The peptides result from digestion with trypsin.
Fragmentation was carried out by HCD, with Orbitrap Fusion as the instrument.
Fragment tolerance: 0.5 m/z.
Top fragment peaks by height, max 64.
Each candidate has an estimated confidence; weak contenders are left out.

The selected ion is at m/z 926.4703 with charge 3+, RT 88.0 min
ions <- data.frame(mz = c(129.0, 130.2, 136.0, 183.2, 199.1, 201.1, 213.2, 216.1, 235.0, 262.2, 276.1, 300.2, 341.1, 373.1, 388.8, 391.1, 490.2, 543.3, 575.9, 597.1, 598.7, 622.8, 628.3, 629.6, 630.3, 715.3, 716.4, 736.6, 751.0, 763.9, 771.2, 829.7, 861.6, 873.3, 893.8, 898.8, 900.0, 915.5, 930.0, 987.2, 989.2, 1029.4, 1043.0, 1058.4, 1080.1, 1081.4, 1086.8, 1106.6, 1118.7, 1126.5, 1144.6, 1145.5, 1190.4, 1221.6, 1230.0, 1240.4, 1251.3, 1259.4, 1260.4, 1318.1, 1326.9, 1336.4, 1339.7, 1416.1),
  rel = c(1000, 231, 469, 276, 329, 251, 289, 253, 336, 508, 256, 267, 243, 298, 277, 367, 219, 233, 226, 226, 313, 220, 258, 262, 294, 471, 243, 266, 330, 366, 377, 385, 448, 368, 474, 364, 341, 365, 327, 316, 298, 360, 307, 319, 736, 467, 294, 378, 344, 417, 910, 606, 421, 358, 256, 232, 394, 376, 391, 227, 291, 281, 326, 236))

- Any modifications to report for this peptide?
  No reportable modification.

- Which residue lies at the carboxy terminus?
  It is lysine (K).

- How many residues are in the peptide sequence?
  25 residues long.

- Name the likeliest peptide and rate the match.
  {"NFEVKADDLEPIEELGRGAYGVVEK": "99%"}

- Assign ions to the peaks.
  y1-H2O at 129.0, y21²⁺ at 1144.6, b2 at 262.2, immonium Y at 136.0, y16²⁺ at 873.3, b3 at 391.1, b13²⁺ at 751.0, y17²⁺ at 930.0, b19²⁺ at 1043.0, b3-H2O at 373.1, b11²⁺ or y12-H2O²⁺ at 630.3, y2 at 276.1, b4 at 490.2

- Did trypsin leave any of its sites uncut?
  Number missed: 2, directly after K5 and R17.